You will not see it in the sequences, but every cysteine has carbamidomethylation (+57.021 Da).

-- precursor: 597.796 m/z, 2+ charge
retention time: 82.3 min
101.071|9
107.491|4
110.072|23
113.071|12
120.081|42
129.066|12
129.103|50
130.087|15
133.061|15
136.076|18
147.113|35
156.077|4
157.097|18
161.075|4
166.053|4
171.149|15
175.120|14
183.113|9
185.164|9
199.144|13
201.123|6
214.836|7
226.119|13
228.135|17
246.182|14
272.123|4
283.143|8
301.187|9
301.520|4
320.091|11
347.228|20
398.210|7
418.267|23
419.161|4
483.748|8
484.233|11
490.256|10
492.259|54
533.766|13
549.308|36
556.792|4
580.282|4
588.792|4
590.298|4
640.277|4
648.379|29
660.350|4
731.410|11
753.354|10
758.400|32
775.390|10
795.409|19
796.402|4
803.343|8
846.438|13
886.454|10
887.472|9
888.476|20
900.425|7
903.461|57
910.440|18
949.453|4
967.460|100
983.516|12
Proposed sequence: AGVGDM(ox)VMATVK
How sure: very high, 99%
PTMs: oxidation on M6; Calculated mass: 1193.5784 Da; Share of listed intensity explained: 54%; Cleavages seen: 10 of 11; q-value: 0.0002; Observed mass: 1193.577 Da
Marked peaks: 101.071 = a2+ | 129.066 = b2+ | 129.103 = y1-H2O+ | 130.087 = y1-NH3+ | 147.113 = y1+ | 228.135 = b3+ | 246.182 = y2+ | 272.123 = VGD internal | 320.091 = GDM(ox) internal | 347.228 = y3+ | 398.210 = y7++ | 418.267 = y4+ | 419.161 = VGDM(ox) internal | 484.233 = y9++ | 533.766 = y10++ | 549.308 = y5+ | 588.792 = p-H2O++ | 648.379 = y6+ | 731.410 = y7-CH4SO+ | 795.409 = y7+ | 846.438 = y8-CH4SO+ | 903.461 = y9-CH4SO+ | 910.440 = y8+ | 949.453 = y9-H2O+ | 967.460 = y9+

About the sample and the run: Recorded for this sample: organism: Gallus gallus; fraction: high-pH fraction 7. The protein sample was treated with trypsin for digestion. Instrument: Q Exactive (fragmentation by HCD).